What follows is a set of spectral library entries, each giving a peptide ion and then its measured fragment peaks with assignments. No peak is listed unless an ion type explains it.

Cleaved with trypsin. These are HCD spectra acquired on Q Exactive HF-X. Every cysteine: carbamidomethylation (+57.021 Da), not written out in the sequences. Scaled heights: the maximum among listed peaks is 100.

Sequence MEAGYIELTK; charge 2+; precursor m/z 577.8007
104.055 [68] immonium M
129.104 [30] y1-H2O
130.088 [15] y1-NH3
136.078 [45] immonium Y
147.115 [31] y1
233.099 [100] a2
248.164 [14] y2
261.094 [78] b2
292.133 [11] int. AGY
332.132 [14] b3
361.249 [22] y3
490.295 [21] y4
603.380 [19] y5
766.447 [11] y6
823.467 [31] y7
894.505 [82] y8
1023.552 [25] y9
Confidence in the match: almost certain, 99%

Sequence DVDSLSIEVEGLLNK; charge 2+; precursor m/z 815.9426
129.104 [8] y1-H2O
173.131 [14] int. SL-CO
187.110 [80] a2
201.126 [18] int. SL
203.069 [14] int. DS
215.106 [64] b2
261.159 [29] y2
330.133 [39] b3
374.247 [23] y3
399.156 [53] b4-H2O
417.167 [40] b4
512.241 [26] b5-H2O
544.352 [33] y5
599.270 [16] b6-H2O
617.285 [10] b6
673.396 [28] y6
772.466 [30] y7
883.502 [10] y8-H2O
901.511 [57] y8
1014.595 [40] y9
1101.629 [100] y10
1214.708 [16] y11
1301.752 [12] y12
1416.772 [14] y13
Confidence in the match: almost certain, 99%

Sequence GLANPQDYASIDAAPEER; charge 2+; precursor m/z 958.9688
143.120 [32] a2
158.094 [10] y1-NH3
171.115 [32] b2
175.122 [12] y1
242.153 [23] b3
304.166 [15] y2
341.151 [32] int. PQD
356.195 [10] b4
453.248 [10] b5
504.218 [10] int. PQDY
530.265 [100] y4
575.251 [14] int. PQDYA
601.302 [31] y5
672.342 [36] y6
679.306 [13] b7-NH3
772.368 [12] y14-H2O++
772.858 [14] y14-NH3++
781.369 [90] y14++
787.370 [61] y7
838.382 [9] y15++
900.443 [23] y8
913.407 [10] b9-NH3
949.945 [13] prec-H2O++
987.488 [64] y9
1058.528 [58] y10
1221.573 [35] y11
1336.605 [36] y12
1561.742 [59] y14
Confidence in the match: almost certain, 99%

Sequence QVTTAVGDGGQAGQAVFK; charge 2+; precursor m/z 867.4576
101.073 [7] a1
129.104 [7] y1-H2O
130.088 [3] y1-NH3
147.115 [9] y1
200.142 [43] a2
210.127 [8] b2-H2O
211.110 [5] b2-NH3
228.137 [31] b2
256.132 [8] int. TTA-H2O
274.146 [5] int. TTA
294.185 [24] y2
299.175 [5] int. QAV
311.175 [10] b3-H2O
312.157 [8] b3-NH3
329.187 [14] b3
373.212 [8] int. VTTA
393.255 [8] y3
412.225 [11] b4-H2O
413.210 [7] b4-NH3
430.236 [4] b4
464.294 [11] y4
473.279 [4] a5
483.263 [22] b5-H2O
484.248 [19] b5-NH3
501.274 [19] b5
572.344 [3] a6
582.332 [11] b6-H2O
583.318 [6] b6-NH3
600.344 [9] b6
649.375 [17] y6
720.415 [12] y7
754.377 [4] b8-H2O
858.450 [31] prec-H2O++
905.495 [7] y9
962.517 [26] y10
1077.546 [16] y11
1117.544 [4] y12-NH3
1134.568 [100] y12
1233.638 [40] y13
1304.674 [17] y14
1405.725 [13] y15
1506.776 [23] y16
Confidence in the match: almost certain, 99%

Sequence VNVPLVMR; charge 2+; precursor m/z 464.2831
104.055 [1] immonium M
175.121 [7] y1
183.152 [3] int. PL-CO
186.126 [8] a2
197.095 [11] b2-NH3
197.131 [13] int. VP
211.147 [4] int. PL
214.122 [92] b2
289.137 [1] y2-NH3
306.164 [2] y2
308.190 [16] y5++
310.216 [3] int. VPL
313.192 [6] b3
388.203 [2] y3-NH3
405.234 [5] y3
518.320 [10] y4
598.347 [4] y5-NH3
615.373 [100] y5
714.444 [16] y6
828.489 [10] y7
Confidence in the match: almost certain, 99%